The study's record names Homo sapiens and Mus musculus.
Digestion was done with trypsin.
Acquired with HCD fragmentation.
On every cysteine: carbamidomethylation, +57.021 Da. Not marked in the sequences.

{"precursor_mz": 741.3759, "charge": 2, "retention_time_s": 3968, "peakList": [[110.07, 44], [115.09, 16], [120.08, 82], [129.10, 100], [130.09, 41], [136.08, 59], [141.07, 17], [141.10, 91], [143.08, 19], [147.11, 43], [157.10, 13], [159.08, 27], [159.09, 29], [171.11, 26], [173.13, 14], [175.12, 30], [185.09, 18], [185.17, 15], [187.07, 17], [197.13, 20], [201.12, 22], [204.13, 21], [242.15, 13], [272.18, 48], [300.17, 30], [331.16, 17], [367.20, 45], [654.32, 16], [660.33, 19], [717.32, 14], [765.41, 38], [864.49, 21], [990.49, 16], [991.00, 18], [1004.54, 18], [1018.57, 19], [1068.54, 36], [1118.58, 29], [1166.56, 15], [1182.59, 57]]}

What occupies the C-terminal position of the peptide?
Residue: lysine (K).

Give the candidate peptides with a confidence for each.
- IWNGM[Oxidation]VGELVYGK	confident

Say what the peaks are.
- 147.11: y1
- 204.13: y2
- 367.20: y3
- 765.41: y7
- 864.49: y8
- 1068.54: y10
- 1182.59: y11
- 300.17: b2
- 129.10: y1-H2O
- 130.09: y1-NH3
- 1004.54: y10-CH4SO
- 1118.58: y11-CH4SO
- 272.18: a2
- 136.08: imm(Y)
- 159.09: imm(W)

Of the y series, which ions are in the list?
y1, y2, y3, y7, y8, y10 and y11.

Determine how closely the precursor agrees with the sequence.
With a calculated m/z of 741.3765, the error comes to -0.8 ppm.